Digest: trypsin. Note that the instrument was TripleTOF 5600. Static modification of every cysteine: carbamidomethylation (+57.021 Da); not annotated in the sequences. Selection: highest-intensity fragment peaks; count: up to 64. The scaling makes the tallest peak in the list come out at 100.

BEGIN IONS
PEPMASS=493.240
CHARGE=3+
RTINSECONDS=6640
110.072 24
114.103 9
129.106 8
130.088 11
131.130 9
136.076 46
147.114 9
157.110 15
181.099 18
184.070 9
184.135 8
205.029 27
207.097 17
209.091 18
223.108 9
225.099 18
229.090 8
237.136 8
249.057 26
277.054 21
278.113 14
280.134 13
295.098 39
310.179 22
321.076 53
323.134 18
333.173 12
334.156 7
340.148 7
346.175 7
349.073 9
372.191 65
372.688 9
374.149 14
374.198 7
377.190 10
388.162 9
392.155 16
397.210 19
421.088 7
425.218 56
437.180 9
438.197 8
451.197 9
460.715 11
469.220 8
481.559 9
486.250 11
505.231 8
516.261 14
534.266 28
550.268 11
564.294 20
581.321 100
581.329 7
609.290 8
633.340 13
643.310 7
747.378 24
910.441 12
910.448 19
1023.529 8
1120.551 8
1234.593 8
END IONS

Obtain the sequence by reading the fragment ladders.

Given a precursor m/z of 493.240 and a charge of 3+, the neutral mass equals 1476.698 Da.

y series from the C-terminal end, starting value H2O + H+ (19.018):
y1 147.114: +128.096 = K
y2 310.179: +163.065 = Y
y3 397.210: +87.031 = S
y4 534.266: +137.056 = H
y5 633.340: +99.074 = V
y6 747.378: +114.038 = N
y7 910.441: +163.063 = Y
y8 1023.529: +113.088 = L/I
What remains between the final y ion and the whole peptide (MH+)? 454.18 = a gap, left open

Together the steps give [454.18 Da]LYNVHSYK, with each open stretch written as its mass. L is written for L/I.

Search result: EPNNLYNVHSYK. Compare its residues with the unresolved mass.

The gap of 454.18 is EPNN, calculated 454.181.
Its calculated mass is 1476.700 Da, and the precursor gives 1476.698.

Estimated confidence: near certain, 99%
Fragment annotation: imm(Y) (136.076) | y4 (534.266) | y6 (747.378) | imm(H) (110.072) | y2 (310.179) | y3 (397.210) | b3-H2O (323.134) | b2-H2O (209.091) | y4-H2O (516.261) | y5 (633.340) | y7 (910.441) | b5-H2O (550.268) | y1-NH3 (130.088) | b4-H2O (437.180) | internal-HSY (388.162) | y1 (147.114) | y9-NH3 (1120.551) | y8 (1023.529) | y10-NH3 (1234.593) | y6^2 (374.198)